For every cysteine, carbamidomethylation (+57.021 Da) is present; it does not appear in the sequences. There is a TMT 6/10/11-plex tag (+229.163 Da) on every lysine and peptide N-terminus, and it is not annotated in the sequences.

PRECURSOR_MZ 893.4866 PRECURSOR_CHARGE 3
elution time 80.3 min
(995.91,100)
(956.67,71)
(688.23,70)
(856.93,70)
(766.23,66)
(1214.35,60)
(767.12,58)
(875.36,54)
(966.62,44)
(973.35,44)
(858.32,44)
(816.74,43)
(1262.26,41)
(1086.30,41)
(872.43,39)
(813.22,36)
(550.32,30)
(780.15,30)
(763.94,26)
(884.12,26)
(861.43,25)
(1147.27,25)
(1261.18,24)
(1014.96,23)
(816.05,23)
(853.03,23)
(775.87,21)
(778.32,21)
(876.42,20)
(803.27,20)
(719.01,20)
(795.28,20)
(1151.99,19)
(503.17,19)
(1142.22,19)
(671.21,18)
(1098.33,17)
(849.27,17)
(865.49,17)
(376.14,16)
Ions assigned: 376.14 (y1), 688.23 (y4), 803.27 (y5), 766.23 (y9++), 872.43 (y11++), 956.67 (y13++), 1147.27 (b9), 995.91 (b14++), 1151.99 (b17++), 671.21 (y4-NH3)
Proposed peptide: GYTSEPAPDKEELDQLAK (tentative)

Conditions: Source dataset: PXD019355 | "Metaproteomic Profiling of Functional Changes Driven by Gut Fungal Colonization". Sample: Mus musculus. Experimental condition: material: jejunal tissue. Proteolysis: trypsin. Acquisition details: instrument Orbitrap Fusion Lumos, fragmentation CID. Fragment m/z values are accurate only to about 0.5.